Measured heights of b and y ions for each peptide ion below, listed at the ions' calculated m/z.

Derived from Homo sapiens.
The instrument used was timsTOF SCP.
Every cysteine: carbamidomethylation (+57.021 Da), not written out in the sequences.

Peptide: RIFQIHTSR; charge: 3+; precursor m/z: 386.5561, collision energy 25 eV
(250.632,35.23) (y4^2)
(262.151,22.57) (y2)
(270.192,19.84) (b2)
(273.163,24.05) (b4^2)
(363.199,54.44) (y3)
(398.235,21.73) (b6^2)
(417.261,54.20) (b3)
(492.275,21.52) (b8^2)
(500.258,100.00) (y4)
(545.319,64.75) (b4)
(613.342,15.61) (y5)
(658.404,40.09) (b5)
(741.400,20.68) (y6)
(795.462,17.30) (b6)
(888.469,30.18) (y7)
(983.542,9.92) (b8)

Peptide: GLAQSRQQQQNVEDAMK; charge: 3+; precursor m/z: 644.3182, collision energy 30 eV
(242.150,57.13) (b3)
(349.190,62.45) (y3)
(464.217,45.51) (y4)
(467.719,60.84) (y8^2)
(499.262,63.48) (b9^2)
(531.748,41.80) (y9^2)
(563.292,50.24) (b10^2)
(593.260,54.49) (y5)
(613.342,21.17) (b6)
(620.313,100.00) (b11^2)
(692.328,34.91) (y6)
(737.857,59.28) (y12^2)
(741.400,35.45) (b7)
(781.373,93.12) (y13^2)
(806.371,38.09) (y7)
(845.402,44.97) (y14^2)
(869.459,30.15) (b8)
(880.921,73.00) (y15^2)
(934.430,29.64) (y8)
(937.463,24.87) (y16^2)
(1062.488,31.23) (y9)

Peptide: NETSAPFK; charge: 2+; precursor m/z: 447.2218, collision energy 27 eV
(244.093,33.23) (b2)
(294.181,40.33) (y2)
(391.234,70.65) (y3)
(462.271,49.37) (y4)
(503.210,26.78) (b5)
(549.303,47.09) (y5)
(600.262,24.19) (b6)
(650.351,100.00) (y6)
(747.331,23.55) (b7)
(779.393,23.88) (y7)

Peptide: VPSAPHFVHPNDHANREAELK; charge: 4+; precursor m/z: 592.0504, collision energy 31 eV
(260.197,81.69) (y2)
(284.160,76.07) (b3)
(465.754,60.55) (y8^2)
(534.283,71.83) (y9^2)
(589.319,88.72) (y5)
(592.304,44.36) (b11^2)
(697.345,100.00) (y12^2)
(718.347,6.34) (b13^2)
(736.378,41.55) (b7)
(765.874,61.28) (y13^2)
(815.408,33.11) (y14^2)
(957.472,45.78) (y16^2)
(1005.998,78.86) (y17^2)
(1069.558,6.34) (b10)
(1085.033,71.14) (y19^2)
(1393.682,19.71) (y12)

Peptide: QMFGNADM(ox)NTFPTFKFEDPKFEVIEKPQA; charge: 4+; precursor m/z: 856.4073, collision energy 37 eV
(315.166,30.37) (y3)
(407.175,25.73) (b3)
(443.261,25.07) (y4)
(530.787,46.22) (y9^2)
(572.304,2.97) (y5)
(594.835,36.65) (y10^2)
(643.361,100.00) (y11^2)
(685.388,32.67) (y6)
(784.456,27.73) (y7)
(911.339,16.17) (b8)
(913.499,17.82) (y8)
(1025.381,18.81) (b9)
(1060.567,23.77) (y9)
(1069.453,30.69) (b18^2)
(1075.562,27.73) (y18^2)
(1126.429,29.37) (b10)